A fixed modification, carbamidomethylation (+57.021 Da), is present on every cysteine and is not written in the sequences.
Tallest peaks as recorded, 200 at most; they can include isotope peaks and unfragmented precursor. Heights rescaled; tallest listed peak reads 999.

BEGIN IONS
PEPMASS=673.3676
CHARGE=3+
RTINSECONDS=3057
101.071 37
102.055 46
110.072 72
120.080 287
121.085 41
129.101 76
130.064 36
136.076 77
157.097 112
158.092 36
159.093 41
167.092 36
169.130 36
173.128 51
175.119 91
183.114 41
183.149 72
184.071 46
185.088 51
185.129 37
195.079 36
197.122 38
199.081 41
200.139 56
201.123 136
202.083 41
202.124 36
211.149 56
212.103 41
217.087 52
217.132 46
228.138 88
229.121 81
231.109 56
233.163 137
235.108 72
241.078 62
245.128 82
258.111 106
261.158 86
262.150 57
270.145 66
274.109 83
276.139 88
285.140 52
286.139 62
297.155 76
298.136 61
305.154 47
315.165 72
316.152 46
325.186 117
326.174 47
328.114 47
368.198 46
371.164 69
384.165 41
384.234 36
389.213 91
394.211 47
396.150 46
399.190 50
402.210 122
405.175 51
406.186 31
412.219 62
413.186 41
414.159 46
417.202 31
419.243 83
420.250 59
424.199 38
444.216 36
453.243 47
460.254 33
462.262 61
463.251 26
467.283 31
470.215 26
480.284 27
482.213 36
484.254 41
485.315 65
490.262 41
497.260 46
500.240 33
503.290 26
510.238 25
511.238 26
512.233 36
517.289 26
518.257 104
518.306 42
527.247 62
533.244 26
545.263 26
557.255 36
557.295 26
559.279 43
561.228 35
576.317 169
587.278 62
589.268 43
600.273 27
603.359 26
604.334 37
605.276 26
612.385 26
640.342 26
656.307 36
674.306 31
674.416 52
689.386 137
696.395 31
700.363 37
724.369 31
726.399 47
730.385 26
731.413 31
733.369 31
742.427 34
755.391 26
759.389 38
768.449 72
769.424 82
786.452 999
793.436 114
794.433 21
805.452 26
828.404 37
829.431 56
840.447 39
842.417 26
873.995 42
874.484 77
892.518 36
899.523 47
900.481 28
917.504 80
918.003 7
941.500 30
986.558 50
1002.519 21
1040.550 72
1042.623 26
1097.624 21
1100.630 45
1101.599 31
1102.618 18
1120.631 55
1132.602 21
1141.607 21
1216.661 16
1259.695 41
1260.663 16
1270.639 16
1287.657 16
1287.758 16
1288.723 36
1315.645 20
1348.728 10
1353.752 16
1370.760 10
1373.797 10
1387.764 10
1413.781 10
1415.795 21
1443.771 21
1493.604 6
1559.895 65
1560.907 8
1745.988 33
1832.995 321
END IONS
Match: LFQESSILNSLPLNSLSR [98%]
Mods: none
Mass error: -1.7 ppm
Backbone bonds with an ion: 12 of 17
Protein match: Renin receptor (ATP6AP2, G1T923)
Organism: Oryctolagus cuniculus
Precursor neutral mass: 2017.081 Da
Fragment annotation: 175.119 is y1; 262.150 is y2; 462.262 is y4; 576.317 is y5; 689.386 is y6; 786.452 is y7; 899.523 is y8; 986.558 is y9; 1413.781 is y13; 261.158 is b2; 389.213 is b3; 518.257 is b4; 158.092 is y1-NH3; 245.128 is y2-NH3; 559.279 is y5-NH3; 768.449 is y7-H2O; 769.424 is y7-NH3; 500.240 is b4-H2O; 587.278 is b5-H2O; 900.481 is b8-H2O; 233.163 is a2; 490.262 is a4; 297.155 is int. LNS-H2O; 315.165 is int. LNS; 325.186 is int. PLN; 405.175 is int. FQE; 412.219 is int. NSLP; 101.071 is immonium Q; 102.055 is immonium E; 120.080 is immonium F; 121.085 is immonium F+i

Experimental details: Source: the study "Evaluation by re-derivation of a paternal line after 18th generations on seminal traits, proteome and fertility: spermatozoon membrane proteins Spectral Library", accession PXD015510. Taxon: Oryctolagus cuniculus cuniculus. Conditions of this sample: strain: paternal line R; material: spermatozoa. The peptides come from proteins digested with trypsin. Acquired on TripleTOF 5600.